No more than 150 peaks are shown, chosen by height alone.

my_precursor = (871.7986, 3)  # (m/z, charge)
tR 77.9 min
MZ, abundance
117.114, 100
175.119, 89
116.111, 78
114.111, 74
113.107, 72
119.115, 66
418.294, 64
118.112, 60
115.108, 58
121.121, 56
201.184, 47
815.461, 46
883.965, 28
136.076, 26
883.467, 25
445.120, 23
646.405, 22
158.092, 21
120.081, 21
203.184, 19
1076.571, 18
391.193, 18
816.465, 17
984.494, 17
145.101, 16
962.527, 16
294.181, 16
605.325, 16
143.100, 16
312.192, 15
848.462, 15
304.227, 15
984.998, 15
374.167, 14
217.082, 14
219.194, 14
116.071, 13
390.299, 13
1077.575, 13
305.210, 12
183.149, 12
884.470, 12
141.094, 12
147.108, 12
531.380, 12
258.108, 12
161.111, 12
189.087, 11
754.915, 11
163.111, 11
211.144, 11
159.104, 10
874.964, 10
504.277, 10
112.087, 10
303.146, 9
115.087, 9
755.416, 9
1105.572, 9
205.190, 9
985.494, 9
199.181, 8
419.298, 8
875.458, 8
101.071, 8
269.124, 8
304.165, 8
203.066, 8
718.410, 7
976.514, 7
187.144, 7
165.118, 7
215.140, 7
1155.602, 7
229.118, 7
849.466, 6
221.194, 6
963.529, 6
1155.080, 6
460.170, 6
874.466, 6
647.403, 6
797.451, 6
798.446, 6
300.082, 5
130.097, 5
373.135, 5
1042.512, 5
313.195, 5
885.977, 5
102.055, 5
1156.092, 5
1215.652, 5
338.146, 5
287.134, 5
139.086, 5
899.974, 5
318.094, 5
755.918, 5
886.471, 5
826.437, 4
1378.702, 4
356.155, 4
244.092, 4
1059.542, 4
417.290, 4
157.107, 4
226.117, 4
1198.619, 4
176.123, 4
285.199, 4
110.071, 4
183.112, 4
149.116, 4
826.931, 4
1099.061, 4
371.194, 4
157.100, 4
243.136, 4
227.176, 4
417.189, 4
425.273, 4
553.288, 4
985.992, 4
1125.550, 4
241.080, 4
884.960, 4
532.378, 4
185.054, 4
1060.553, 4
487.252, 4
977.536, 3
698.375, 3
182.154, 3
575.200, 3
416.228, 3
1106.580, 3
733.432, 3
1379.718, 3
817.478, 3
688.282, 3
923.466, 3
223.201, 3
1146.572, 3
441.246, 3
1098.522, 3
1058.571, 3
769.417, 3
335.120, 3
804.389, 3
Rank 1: (itraq8)-LLDSDQELYRNFPLTISER (high)
Modifications: an iTRAQ 8-plex tag on the N-terminus | Elemental formula: C109[13C]7H185N30[15N]O37 | Share of listed intensity explained: 78% | Backbone bonds with an ion: 17 of 18 | Source protein: Beta-adrenergic receptor kinase 1 (Grk2, P26817) | Position in protein: 498-516
Assigned peaks: 101.071 is imm. Q, 102.055 is imm. E, 112.087 is imm. R-NH3, 113.107 is reporter ion, 114.111 is reporter ion, 115.108 is reporter ion, 116.111 is reporter ion, 117.114 is reporter ion, 118.112 is reporter ion, 119.115 is reporter ion, 121.121 is reporter ion, 136.076 is imm. Y, 157.107 is y1-H2O+, 158.092 is y1-NH3+, 175.119 is y1+, 176.123 is y1+ M+1, 183.149 is internal-PL-CO, 185.054 is internal-DS-H2O, 187.144 is internal-LT-CO, 189.087 is internal-SE-CO, 203.066 is internal-DS, 211.144 is internal-PL, 215.140 is internal-LT, 217.082 is internal-SE, 229.118 is internal-LD, 243.136 is internal-EL, 244.092 is internal-DQ, 258.108 is internal-QE, 287.134 is y2-NH3+, 294.181 is internal-PLT-H2O, 300.082 is internal-DSD-H2O, 304.165 is y2+, 305.210 is cleaved tag, 312.192 is internal-PLT, 313.195 is internal-PLT M+1, 318.094 is internal-DSD, 371.194 is internal-QEL, 373.135 is internal-DQE, 374.167 is y3-NH3+, 390.299 is a1+, 391.193 is y3+, 418.294 is b1+, 419.298 is b1+ M+1, 425.273 is internal-PLTI, 460.170 is internal-SDQE, 487.252 is y4-NH3+, 504.277 is y4+, 531.380 is b2+, 532.378 is b2+ M+1, 605.325 is y5+, 646.405 is b3+, 647.403 is b3+ M+1, 698.375 is y11++, 718.410 is y6+, 733.432 is b4+, 754.915 is y12++, 755.416 is y12++ M+1, 755.918 is y12++ M+2, 769.417 is b10++, 797.451 is y7-H2O+, 798.446 is y7-H2O+ M+1, 815.461 is y7+, 816.465 is y7+ M+1, 817.478 is y7+ M+2, 826.437 is b11++, 826.931 is b11++ M+1, 848.462 is b5+, 849.466 is b5+ M+1, 874.466 is y14-H2O++, 874.964 is y14-NH3++, 875.458 is y14-NH3++ M+1, 883.467 is y14++, 883.965 is y14++ M+1, 884.470 is y14++ M+2, 884.960 is y14++ M+3, 899.974 is b12++, 962.527 is y8+, 963.529 is y8+ M+1, 976.514 is b6+, 984.494 is y16++, 984.998 is y16++ M+1, 985.494 is y16++ M+2, 985.992 is y16++ M+3, 1058.571 is y9-H2O+, 1059.542 is y9-NH3+, 1060.553 is y9-NH3+ M+1, 1076.571 is y9+, 1077.575 is a7+, 1105.572 is b7+, 1106.580 is b7+ M+1, 1155.602 is b17++, 1156.092 is b17++ M+1, 1215.652 is y10-NH3+, 1378.702 is y11-NH3+, 1379.718 is y11-NH3+ M+1

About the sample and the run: Organism of origin: Rattus rattus. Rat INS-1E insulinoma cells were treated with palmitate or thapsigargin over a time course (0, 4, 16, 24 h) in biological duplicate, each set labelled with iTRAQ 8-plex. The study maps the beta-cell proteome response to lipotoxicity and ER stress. Sample details: material: INS-1E insulinoma cells; strain: INS-1E. Digestion protease: trypsin. Setup: LTQ Orbitrap Velos, HCD.